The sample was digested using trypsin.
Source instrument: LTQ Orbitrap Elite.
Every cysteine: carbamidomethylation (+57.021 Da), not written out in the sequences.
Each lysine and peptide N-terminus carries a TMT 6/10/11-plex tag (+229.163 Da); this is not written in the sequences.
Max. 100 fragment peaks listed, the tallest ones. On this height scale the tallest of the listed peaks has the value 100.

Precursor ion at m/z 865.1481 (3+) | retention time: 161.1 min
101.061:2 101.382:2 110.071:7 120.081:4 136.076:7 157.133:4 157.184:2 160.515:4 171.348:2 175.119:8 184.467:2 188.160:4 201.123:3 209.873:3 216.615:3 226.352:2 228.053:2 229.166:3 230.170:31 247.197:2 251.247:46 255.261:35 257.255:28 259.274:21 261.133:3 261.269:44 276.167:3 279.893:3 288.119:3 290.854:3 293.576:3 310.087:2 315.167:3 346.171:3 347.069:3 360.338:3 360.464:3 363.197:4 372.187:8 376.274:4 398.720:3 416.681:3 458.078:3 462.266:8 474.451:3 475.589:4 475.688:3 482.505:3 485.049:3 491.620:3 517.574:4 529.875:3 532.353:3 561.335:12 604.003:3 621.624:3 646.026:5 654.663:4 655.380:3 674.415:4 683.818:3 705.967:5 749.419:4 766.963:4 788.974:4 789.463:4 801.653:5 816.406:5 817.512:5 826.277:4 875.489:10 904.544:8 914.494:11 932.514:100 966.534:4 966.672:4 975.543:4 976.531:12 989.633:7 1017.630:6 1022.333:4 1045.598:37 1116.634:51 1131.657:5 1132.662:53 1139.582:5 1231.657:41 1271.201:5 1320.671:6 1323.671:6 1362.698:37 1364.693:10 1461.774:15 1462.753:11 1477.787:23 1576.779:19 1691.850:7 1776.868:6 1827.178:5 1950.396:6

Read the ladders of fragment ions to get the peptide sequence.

The precursor ion at m/z 865.1481 carries charge 3+, so its neutral mass is 2592.422 Da.

y ions, from the C-terminus, starting at water plus a proton (19.018):
y1 175.119: +156.101 = R
y2 276.167: +101.048 = T
y3 363.197: +87.030 = S
y4 462.266: +99.069 = V
y5 561.335: +99.069 = V
y6 674.415: +113.080 = L/I
y8 875.489: +201.074 = tentatively N + S, order unknown
y9 932.514: +57.025 = G
y10 1045.598: +113.084 = L/I
y11 1116.634: +71.036 = A
y12 1231.657: +115.023 = D
y13 1362.698: +131.041 = M
y14 1461.774: +99.076 = V
The gap from the last y ion to the whole peptide (MH+) is 1131.66, which corresponds to a gap, not read here

In the b series, reading runs from the N-terminus and begins at a proton (1.007):
b(n) 817.512: +816.505 = a gap, not read here
b(n) 904.544: +87.032 = S
b(n) 1017.630: +113.086 = L/I
b(n) 1132.662: +115.032 = D
b(n) 1477.787: +345.125 = a gap, not read here

Together the steps give [816.505]SLDVMDALG[201.074]LVVSTR, with each open stretch written as its mass. L stands for leucine or isoleucine, which have the same mass.

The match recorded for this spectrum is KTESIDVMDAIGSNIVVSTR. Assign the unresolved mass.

[+229.1629]-K[+229.1629]TE accounts for the 816.505 gap (calc. 816.511).
SN accounts for the 201.074 gap (calc. 201.075).
Whole peptide: calculated 2592.420 Da, measured 2592.422.

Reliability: 99%
Annotation: 175.119 -> y1; 201.123 -> int SI; 230.170 -> tag ion; 276.167 -> y2; 315.167 -> int SNI; 346.171 -> y3-NH3; 363.197 -> y3; 372.187 -> int IGSN; 462.266 -> y4; 561.335 -> y5; 674.415 -> y6; 817.512 -> b3; 875.489 -> y8; 904.544 -> b4; 914.494 -> y9-H2O; 932.514 -> y9; 989.633 -> a5; 1017.630 -> b5; 1045.598 -> y10; 1116.634 -> y11; 1132.662 -> b6; 1231.657 -> y12; 1362.698 -> y13; 1461.774 -> y14; 1477.787 -> b9; 1576.779 -> y15